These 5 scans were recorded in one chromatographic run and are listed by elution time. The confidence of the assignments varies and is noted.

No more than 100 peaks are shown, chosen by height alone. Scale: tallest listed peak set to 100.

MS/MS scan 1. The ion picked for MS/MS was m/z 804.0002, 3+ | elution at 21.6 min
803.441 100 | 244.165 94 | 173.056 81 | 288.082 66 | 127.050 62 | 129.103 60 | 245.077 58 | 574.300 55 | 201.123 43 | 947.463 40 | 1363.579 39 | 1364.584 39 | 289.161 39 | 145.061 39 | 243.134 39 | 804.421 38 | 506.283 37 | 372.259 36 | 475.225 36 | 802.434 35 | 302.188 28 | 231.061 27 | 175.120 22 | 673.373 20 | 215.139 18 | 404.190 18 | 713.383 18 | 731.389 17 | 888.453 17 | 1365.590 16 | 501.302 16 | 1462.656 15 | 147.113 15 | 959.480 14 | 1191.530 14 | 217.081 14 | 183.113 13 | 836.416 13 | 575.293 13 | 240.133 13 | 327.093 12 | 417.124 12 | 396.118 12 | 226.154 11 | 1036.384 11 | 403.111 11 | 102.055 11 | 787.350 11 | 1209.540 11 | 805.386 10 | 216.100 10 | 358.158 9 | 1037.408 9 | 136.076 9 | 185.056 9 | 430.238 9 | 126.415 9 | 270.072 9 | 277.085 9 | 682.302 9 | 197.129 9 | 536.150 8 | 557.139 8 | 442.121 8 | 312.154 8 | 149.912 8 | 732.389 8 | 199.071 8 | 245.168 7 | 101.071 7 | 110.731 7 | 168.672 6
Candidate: GDDGDDEIEVGDDESETEEKPK with an M+2 precursor
Confidence in the match: almost certain, 99%
Close rivals: nothing close
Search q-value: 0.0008
Source protein: Heat shock protein 90 (PTTT1_LOCUS36965, A0A8J9SS28)
Fragment matches: 102.055 immonium E, 129.103 y1-H2O, 145.061 a2, 147.113 y1, 173.056 b2, 226.154 y2-H2O, 244.165 y2, 245.168 y2 13C, 270.072 b3-H2O, 288.082 b3, 327.093 b4-H2O, 358.158 internal-DEI, 372.259 y3, 403.111 internal-DDGD, 417.124 internal-GDDE, 442.121 b5-H2O, 501.302 y4, 557.139 b6-H2O, 682.302 y12++, 713.383 y6-H2O, 731.389 y6, 732.389 y6 13C, 787.350 y14-H2O++, 947.463 y8, 1191.530 y10, 1363.579 y12, 1364.584 y12 13C, 1365.590 y12 13C2, 1462.656 y13

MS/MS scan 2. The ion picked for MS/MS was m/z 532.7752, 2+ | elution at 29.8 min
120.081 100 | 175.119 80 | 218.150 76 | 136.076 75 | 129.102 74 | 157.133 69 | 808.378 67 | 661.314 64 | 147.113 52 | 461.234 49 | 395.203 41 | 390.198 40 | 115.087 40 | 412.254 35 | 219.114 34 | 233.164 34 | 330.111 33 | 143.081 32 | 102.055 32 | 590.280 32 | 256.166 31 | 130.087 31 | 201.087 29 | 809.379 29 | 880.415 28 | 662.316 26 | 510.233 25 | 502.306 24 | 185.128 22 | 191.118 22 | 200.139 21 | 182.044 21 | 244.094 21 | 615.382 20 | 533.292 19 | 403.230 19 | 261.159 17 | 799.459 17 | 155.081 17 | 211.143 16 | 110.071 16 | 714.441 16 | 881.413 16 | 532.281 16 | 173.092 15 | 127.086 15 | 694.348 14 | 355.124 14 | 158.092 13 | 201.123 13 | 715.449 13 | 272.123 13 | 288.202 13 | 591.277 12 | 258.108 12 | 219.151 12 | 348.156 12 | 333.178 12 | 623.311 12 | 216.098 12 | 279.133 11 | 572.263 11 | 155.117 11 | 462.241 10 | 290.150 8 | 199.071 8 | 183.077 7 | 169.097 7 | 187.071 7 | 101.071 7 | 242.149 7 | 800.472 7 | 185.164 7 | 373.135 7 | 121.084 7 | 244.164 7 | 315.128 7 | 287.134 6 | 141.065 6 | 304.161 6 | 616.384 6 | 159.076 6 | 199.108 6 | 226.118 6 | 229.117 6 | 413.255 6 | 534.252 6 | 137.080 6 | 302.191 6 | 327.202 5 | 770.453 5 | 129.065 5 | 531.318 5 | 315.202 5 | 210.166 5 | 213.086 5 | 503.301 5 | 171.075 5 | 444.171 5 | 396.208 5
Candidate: AAIFAEAGDAK with an M+1 precursor
Confidence in the match: almost certain, 99%
Close rivals: nothing close
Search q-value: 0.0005
Source protein: glutamate synthase (ferredoxin) (GltX, B7GAZ5)
Fragment matches: 102.055 immonium E, 115.087 a2, 120.081 immonium F, 121.084 immonium F 13C, 129.102 y1-H2O, 130.087 y1-NH3, 143.081 b2, 147.113 y1, 200.139 y2-H2O, 201.123 y2-NH3, 218.150 y2, 219.151 y2 13C, 244.094 internal-AGD, 256.166 b3, 258.108 internal-EAG, 272.123 internal-AEA, 315.128 internal-AGDA, 333.178 y3, 348.156 internal-FAE, 373.135 internal-EAGD, 390.198 y4, 403.230 b4, 461.234 y5, 462.241 y5 13C, 572.263 y6-H2O, 590.280 y6, 591.277 y6 13C, 661.314 y7, 662.316 y7 13C, 808.378 y8, 809.379 y8 13C

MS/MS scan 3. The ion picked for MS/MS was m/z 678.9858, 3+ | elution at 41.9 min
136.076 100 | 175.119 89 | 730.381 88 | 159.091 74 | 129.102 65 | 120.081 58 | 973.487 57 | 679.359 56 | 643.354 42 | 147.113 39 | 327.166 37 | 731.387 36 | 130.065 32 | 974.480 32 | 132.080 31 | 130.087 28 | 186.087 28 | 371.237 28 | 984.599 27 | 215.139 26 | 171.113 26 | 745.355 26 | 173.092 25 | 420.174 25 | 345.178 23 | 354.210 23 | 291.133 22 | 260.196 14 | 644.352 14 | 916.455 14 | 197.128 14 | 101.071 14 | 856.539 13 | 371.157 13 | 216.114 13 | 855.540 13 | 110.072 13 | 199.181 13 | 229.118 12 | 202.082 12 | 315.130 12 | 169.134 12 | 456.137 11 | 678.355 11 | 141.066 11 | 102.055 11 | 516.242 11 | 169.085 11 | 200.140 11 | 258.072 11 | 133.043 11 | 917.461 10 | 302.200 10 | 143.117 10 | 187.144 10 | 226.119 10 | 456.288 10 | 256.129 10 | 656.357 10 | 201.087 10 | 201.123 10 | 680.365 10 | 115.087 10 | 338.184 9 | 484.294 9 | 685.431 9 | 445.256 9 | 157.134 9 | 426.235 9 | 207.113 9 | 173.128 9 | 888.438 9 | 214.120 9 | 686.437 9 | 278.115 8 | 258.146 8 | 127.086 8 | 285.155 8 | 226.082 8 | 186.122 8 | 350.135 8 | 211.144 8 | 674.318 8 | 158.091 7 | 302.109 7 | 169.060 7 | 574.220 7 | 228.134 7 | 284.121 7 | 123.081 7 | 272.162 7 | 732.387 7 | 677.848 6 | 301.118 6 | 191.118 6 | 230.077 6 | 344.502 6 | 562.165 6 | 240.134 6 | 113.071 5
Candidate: YNQNADQGGIGWSGNTPVR with an M+1 precursor
Confidence in the match: highly likely, 85%
Close rivals: nothing close
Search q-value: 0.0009
Source protein: Uncharacterized protein (PHATRDRAFT_50256, B7GDH0)
Fragment matches: 101.071 immonium Q, 136.076 immonium Y, 158.091 y1-NH3, 159.091 immonium W, 175.119 y1, 186.122 y3++, 228.134 y4-NH3++, 278.115 b2, 285.155 y5-NH3++, 315.130 internal-ADQ, 354.210 y3-NH3, 371.237 y3, 574.220 b5-NH3, 643.354 y6, 644.352 y6 13C, 730.381 y7, 731.387 y7 13C, 732.387 y7 13C2, 916.455 y8, 917.461 y8 13C, 973.487 y9

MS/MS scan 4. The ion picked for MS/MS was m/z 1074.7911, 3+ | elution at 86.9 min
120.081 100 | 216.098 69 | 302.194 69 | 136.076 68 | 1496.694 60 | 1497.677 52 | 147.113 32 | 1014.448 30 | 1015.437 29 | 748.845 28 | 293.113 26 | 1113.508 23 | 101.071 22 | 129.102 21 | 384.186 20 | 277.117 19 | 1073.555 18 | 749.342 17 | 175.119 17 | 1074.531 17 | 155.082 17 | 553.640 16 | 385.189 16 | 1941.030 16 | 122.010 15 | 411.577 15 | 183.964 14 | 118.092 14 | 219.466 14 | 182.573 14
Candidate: SQYEAGYYENDEFQPGTQVDFEEEFAK with an M+2 precursor
Confidence in the match: about even, 55%
Close rivals: nothing close
Fragment matches: 101.071 immonium Q, 120.081 immonium F, 129.102 y1-H2O, 136.076 immonium Y, 147.113 y1, 155.082 internal-PG, 216.098 b2, 277.117 internal-EF, 293.113 internal-YE, 384.186 internal-QPGT, 748.845 y13++, 749.342 y13++ 13C, 1014.448 y8, 1113.508 y9, 1496.694 y13

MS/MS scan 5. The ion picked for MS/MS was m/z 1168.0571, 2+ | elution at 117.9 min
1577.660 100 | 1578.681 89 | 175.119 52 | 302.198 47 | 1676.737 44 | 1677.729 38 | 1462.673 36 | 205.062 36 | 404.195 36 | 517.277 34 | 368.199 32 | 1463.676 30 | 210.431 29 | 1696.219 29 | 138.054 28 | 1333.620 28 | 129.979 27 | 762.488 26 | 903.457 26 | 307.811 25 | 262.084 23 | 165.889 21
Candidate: AM[Oxidation]GGVLLVDEAYYLYNAANDR with an M+1 precursor
Confidence in the match: more likely than not, 70%
Close rivals: nothing close
Fragment matches: 175.119 y1, 205.062 internal-M[Oxidation]G, 262.084 internal-M[Oxidation]GG, 404.195 y3, 1333.620 y11, 1462.673 y12, 1463.676 y12 13C, 1577.660 y13, 1676.737 y14, 1677.729 y14 13C

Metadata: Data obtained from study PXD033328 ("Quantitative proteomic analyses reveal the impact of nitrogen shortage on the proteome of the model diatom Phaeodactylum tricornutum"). Taxon: Phaeodactylum tricornutum. Conditions of this sample: strain: Pt1 CCMP2561; material: cells; time: 7 days. Protease used: trypsin. Precursors were fragmented using HCD; instrument: Q Exactive HF.